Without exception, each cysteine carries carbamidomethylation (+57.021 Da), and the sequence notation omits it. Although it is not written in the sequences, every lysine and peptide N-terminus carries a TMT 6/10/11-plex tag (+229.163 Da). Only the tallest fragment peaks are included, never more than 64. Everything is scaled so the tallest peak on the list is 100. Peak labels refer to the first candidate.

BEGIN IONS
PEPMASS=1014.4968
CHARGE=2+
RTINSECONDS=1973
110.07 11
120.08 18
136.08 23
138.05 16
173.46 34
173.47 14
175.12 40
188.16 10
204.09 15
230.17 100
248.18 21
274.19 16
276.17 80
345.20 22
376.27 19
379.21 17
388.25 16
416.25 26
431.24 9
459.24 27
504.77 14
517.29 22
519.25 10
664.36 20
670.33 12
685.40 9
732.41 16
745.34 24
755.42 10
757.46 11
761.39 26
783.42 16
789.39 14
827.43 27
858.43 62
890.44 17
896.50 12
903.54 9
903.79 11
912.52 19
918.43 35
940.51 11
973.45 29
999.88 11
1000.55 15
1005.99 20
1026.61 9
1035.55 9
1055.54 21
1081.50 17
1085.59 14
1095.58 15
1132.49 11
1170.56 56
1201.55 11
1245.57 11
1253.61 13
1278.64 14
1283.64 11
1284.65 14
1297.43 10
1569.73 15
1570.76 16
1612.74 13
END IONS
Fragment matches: 175.12 is y1; 276.17 is y2; 519.25 is y4; 745.34 is y6; 858.43 is y7; 973.45 is y8; 1201.55 is y10; 1612.74 is y13; 416.25 is b1; 517.29 is b2; 664.36 is b3; 827.43 is b4; 940.51 is b5; 1055.54 is b6; 1170.56 is b7; 1283.64 is b8; 388.25 is a1; 1005.99 is prec-NH3++; 120.08 is immonium F; 136.08 is immonium Y; 230.17 is intact tag; 1284.65 is b8 M+1
Putative peptide: WTFYLDDIPEQDTR
Certainty: high, 99%
Molecular formula: C90[13C]4H135N20[15N]O29
Precursor error: -2.4 ppm
Matched intensity: 50%
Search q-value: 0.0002
Organism: Chaetomium thermophilum
Neutral mass: 2026.979 Da

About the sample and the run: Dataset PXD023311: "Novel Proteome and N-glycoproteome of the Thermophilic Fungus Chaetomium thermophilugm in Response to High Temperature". The sample was sourced from Thermochaetoides thermophila. Proteolysis was carried out with trypsin. Spectra were recorded on Q Exactive Plus using HCD fragmentation.